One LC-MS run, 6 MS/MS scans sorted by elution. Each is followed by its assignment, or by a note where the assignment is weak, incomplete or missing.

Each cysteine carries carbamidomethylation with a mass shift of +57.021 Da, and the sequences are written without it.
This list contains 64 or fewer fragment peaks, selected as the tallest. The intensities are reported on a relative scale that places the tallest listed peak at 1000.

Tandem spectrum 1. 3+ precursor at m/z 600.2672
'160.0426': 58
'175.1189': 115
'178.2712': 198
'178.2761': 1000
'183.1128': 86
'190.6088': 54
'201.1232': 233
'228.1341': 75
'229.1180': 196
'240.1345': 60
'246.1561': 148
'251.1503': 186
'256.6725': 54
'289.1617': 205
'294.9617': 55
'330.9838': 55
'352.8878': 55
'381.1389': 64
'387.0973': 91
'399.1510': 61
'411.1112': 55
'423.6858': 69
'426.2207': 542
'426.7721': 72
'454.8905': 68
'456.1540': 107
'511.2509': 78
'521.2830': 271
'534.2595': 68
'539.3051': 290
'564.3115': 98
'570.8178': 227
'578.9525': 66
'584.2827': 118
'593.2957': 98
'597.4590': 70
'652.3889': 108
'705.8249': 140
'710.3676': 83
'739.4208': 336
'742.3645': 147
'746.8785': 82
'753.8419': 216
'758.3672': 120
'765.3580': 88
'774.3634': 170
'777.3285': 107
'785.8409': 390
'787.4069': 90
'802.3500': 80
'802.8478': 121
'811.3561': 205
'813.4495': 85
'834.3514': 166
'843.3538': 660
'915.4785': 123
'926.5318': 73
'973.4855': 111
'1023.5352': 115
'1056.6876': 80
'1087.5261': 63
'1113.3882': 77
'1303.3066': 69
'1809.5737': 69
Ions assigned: [(175.1189, "y1"), (201.1232, "a2"), (229.1180, "b2"), (289.1617, "y2"), (426.2207, "y3"), (539.3051, "y4"), (584.2827, "y10^2"), (652.3889, "y5"), (705.8249, "y12^2"), (739.4208, "y6"), (753.8419, "y13-CH4SO^2"), (777.3285, "y13-NH3^2"), (785.8409, "y13^2"), (811.3561, "y14-CH4SO^2"), (834.3514, "y14-H2O^2"), (843.3538, "y14^2"), (973.4855, "y8")]
Peptide matches:
- IDCNEPN[Ammonia-loss]SM[Oxidation]SLIHNR: 55%
- IDCN[Ammonia-loss]EPNSM[Oxidation]SLIHNR: 10%
- none of these: 35%
Too few site-determining ions to place the modification firmly.

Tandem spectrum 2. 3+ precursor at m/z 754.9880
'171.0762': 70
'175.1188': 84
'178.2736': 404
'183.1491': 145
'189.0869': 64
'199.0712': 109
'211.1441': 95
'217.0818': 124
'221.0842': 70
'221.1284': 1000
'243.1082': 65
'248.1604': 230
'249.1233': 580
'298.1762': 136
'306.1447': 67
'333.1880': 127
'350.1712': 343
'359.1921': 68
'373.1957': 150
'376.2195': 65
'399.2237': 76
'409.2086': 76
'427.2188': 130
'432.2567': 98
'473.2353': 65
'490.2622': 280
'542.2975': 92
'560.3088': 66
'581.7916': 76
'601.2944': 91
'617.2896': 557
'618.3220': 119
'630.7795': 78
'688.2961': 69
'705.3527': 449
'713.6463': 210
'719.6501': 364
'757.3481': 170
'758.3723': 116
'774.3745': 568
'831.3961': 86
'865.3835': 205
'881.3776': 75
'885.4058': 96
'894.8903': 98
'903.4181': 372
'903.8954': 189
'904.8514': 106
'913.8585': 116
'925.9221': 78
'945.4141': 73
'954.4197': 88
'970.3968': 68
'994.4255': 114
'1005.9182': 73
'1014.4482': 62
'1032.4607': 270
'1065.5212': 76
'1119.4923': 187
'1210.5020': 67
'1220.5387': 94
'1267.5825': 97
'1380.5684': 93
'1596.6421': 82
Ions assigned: -
Peptide matches: no reliable match

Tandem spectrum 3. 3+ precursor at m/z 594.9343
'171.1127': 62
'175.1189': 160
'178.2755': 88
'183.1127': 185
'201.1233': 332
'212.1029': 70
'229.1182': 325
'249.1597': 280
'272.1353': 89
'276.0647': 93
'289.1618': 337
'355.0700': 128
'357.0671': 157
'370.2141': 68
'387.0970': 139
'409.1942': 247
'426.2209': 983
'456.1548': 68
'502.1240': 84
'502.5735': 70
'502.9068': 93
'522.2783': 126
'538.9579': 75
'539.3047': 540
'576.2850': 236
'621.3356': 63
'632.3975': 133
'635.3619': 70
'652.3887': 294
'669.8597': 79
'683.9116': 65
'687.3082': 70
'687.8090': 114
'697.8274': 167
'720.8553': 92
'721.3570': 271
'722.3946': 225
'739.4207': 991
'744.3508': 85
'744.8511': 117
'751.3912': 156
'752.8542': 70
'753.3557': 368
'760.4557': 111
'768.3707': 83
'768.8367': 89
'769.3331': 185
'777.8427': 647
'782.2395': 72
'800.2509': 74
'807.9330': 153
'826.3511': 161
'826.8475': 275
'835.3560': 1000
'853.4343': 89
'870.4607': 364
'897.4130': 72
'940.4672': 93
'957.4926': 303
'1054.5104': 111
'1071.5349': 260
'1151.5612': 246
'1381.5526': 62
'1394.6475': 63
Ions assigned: [(175.1189, "y1"), (201.1233, "a2"), (229.1182, "b2"), (272.1353, "y2-NH3"), (276.0647, "internal DC"), (289.1618, "y2"), (370.2141, "y6^2"), (409.1942, "y3-NH3"), (426.2209, "y3"), (522.2783, "y4-NH3"), (539.3047, "y4"), (576.2850, "y10^2"), (635.3619, "y5-NH3"), (652.3887, "y5"), (697.8274, "y12^2"), (722.3946, "y6-NH3"), (739.4207, "y6"), (768.8367, "y13-H2O^2"), (769.3331, "y13-NH3^2"), (777.8427, "y13^2"), (826.3511, "y14-H2O^2"), (826.8475, "y14-NH3^2"), (835.3560, "y14^2"), (853.4343, "y7-NH3"), (870.4607, "y7"), (940.4672, "y8-NH3"), (957.4926, "y8"), (1054.5104, "y9"), (1151.5612, "y10"), (1394.6475, "y12")]
Peptide matches:
- IDCNEPN[Ammonia-loss]SMSLIHNR: 65%
- none of these: 35%

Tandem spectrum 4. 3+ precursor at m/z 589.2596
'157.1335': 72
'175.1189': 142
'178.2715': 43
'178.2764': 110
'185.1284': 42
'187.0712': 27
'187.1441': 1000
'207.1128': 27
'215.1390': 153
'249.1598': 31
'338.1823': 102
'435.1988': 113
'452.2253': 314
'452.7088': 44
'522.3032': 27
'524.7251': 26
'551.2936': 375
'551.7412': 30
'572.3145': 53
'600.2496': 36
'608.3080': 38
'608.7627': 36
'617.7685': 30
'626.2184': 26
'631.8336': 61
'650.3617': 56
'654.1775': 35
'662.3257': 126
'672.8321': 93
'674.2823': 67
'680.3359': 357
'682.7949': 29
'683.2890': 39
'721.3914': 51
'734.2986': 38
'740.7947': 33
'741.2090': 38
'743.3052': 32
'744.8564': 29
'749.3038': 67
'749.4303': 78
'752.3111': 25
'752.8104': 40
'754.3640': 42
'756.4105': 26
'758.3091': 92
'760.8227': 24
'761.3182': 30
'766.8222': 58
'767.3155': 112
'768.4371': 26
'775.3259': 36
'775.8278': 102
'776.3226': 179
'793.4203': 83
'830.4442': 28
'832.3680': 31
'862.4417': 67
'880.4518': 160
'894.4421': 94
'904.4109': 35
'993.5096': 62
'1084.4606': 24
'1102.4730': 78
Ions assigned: [(175.1189, "y1"), (187.0712, "internal GE"), (187.1441, "a2"), (215.1390, "b2"), (338.1823, "y2"), (435.1988, "y3-NH3"), (452.2253, "y3"), (551.2936, "y4"), (551.7412, "y9-H2O^2"), (608.7627, "y10-H2O^2"), (617.7685, "y10^2"), (662.3257, "y5-H2O"), (674.2823, "y11-H2O^2"), (680.3359, "y5"), (683.2890, "y11^2"), (767.3155, "y13-H2O^2"), (776.3226, "y13^2"), (793.4203, "y6"), (862.4417, "y7-H2O"), (880.4518, "y7"), (1102.4730, "y9-H2O")]
Peptide matches:
- TLGEMNSESLEVNYR + an aluminium ion in place of three protons (+23.958 Da) (site open): 90%

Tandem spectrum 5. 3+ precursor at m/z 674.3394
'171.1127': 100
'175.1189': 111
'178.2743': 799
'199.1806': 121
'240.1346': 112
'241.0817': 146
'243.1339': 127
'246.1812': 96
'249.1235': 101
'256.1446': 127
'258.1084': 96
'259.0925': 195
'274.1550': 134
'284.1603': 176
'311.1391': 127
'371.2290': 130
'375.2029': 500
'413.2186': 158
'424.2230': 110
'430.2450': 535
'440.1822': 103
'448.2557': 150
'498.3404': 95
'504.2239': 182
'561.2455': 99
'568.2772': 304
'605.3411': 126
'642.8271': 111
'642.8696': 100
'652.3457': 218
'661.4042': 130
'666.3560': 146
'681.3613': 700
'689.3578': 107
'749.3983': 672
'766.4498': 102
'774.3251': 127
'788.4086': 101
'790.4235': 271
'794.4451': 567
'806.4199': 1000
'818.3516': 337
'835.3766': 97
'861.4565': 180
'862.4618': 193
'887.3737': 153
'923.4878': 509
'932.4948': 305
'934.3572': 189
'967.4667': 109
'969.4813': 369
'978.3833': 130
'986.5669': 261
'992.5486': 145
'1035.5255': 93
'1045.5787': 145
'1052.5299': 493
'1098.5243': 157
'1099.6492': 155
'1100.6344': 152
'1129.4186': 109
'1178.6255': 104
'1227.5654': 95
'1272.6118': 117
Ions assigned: [(240.1346, "b2-H2O"), (241.0817, "internal EE-H2O"), (243.1339, "internal LE"), (246.1812, "y2"), (259.0925, "internal EE"), (311.1391, "internal YF"), (375.2029, "y6^2"), (424.2230, "internal YFL"), (430.2450, "y3-H2O"), (440.1822, "internal EYF"), (448.2557, "y3"), (504.2239, "internal PGFW[Oxidation]"), (568.2772, "b4"), (652.3457, "y5"), (681.3613, "b5"), (749.3983, "y6"), (766.4498, "a6"), (794.4451, "b6"), (806.4199, "y7"), (923.4878, "b7"), (969.4813, "y8"), (1052.5299, "b8"), (1098.5243, "y9"), (1227.5654, "y10"), (1272.6118, "b10")]
Peptide matches:
- KEYFLLEEYGPGFW[Oxidation]VK: 75%
- none of these: 25%

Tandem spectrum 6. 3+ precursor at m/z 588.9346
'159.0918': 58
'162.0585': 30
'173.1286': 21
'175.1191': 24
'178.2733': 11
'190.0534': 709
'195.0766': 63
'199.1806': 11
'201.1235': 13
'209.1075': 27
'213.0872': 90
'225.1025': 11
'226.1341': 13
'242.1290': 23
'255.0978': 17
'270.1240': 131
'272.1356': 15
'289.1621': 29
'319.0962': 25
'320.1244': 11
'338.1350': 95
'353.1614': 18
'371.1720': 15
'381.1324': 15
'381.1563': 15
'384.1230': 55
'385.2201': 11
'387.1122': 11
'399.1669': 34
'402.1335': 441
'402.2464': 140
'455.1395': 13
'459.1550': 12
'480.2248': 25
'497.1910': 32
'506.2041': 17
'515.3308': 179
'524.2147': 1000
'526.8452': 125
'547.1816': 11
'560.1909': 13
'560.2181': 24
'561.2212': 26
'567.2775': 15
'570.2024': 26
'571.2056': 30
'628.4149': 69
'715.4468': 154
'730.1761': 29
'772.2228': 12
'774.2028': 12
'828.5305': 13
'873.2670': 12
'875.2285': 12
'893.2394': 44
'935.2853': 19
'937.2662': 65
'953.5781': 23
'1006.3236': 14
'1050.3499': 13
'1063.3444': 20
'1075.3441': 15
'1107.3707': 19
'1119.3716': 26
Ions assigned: [(175.1191, "y1"), (272.1356, "y2-NH3"), (289.1621, "y2"), (385.2201, "y3-NH3"), (387.1122, "b3-H2O"), (402.2464, "y3"), (515.3308, "y4"), (628.4149, "y5"), (715.4468, "y6"), (774.2028, "b6"), (828.5305, "y7"), (873.2670, "b7-CH4SO"), (937.2662, "b7"), (1050.3499, "b8"), (1119.3716, "b9-H2O")]
Peptide matches:
- M[Oxidation]PCTEDYLSLILNR + an aluminium ion in place of three protons (+23.958 Da) (site open): 85%
- none of these: 15%

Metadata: Material from Saccharomyces cerevisiae was analysed. Crosslinking mass spectrometry was used to check the 3D organisation of the phosphorylated MCM2-7 double hexamer bound to Sld3-Sld7, especially the flexible Sld3/7 regions, in support of cryo-EM models. A single BS3-crosslinked preparation was digested and fractionated by size exclusion chromatography, and each fraction was analysed by LC-MS/MS, with some fractions injected twice. The sample: run type: fraction series; material: purified MCM2-7 double hexamer-Sld3/Sld7 protein complex; treatment: BS3 crosslinking; dose: 5 mM BS3; extract: tryptic peptides, size exclusion enriched crosslinked peptides; fraction: SEC fraction 10. Protein digestion was performed with trypsin. Spectrometer: Orbitrap Fusion Lumos.